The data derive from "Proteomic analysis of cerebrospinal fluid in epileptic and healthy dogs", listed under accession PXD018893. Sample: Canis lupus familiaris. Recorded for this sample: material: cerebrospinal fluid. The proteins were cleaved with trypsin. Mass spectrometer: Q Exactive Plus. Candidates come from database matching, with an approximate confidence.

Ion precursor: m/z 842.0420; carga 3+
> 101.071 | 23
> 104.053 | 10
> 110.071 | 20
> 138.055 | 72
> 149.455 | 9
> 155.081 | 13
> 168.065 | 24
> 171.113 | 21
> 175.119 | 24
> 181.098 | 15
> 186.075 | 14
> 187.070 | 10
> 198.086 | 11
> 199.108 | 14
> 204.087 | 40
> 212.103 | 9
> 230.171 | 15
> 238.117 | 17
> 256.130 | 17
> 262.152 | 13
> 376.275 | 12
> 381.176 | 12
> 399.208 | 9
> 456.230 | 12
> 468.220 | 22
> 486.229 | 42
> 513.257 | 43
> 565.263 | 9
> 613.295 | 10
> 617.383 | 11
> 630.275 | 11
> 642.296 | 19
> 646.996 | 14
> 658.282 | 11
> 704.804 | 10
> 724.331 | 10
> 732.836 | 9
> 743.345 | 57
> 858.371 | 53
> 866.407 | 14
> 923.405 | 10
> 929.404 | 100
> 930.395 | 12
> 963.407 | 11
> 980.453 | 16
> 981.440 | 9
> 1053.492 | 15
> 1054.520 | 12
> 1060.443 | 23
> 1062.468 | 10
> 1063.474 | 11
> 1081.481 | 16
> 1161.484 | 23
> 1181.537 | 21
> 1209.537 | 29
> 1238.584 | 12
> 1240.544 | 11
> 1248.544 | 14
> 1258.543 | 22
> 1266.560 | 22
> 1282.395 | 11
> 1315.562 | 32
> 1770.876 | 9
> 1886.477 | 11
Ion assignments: 175.119 (y_1 +R), 262.152 (y_2 +S), 399.208 (y_3 +H), 456.230 (y_4 +G), 513.257 (y_5 +G), 642.296 (y_6 +E), 743.345 (y_7 +T), 858.371 (y_8 +D), 929.404 (y_9 +A), 1060.443 (y_10 +M), 1161.484 (y_11 +T), 1258.543 (y_12 +P), 1315.562 (y_13 +G), 658.282 (y_13++), 486.229 (b_4), 866.407 (b_8), 923.405 (b_9 +G), 980.453 (b_10 +G), 1081.481 (b_11 +T), 1209.537 (b_12 +Q), 1266.560 (b_13 +G), 732.836 (b_15++ +PT), 1063.474 (b_22++), 1240.544 (y_12-H2O), 468.220 (b_4-H2O), 565.263 (b_5-H2O), 963.407 (b_10-NH3), 1248.544 (b_13-H2O), 724.331 (b_15-NH3++), 1053.492 (a_11), 155.081 (internal-PG), 171.113 (internal-PT-CO), 181.098 (internal-PT-H2O), 187.070 (internal-GE), 199.108 (internal-PT), 238.117 (internal-GPT-H2O), 256.130 (internal-GPT), 381.176 (internal-PPGE), 101.071 (imm Q), 104.053 (imm M), 110.071 (imm H)
Best match: EEARPPGEGGTQGPTMADTEGGHSR
Probability: 99%
Modifications: none; Elemental formula: C100H158N34O41S; Theoretical neutral mass: 2523.1044 Da; Precursor mass error: -0.1 ppm; Intensity explained: 70%; Backbone bonds with an ion: 18 of 24; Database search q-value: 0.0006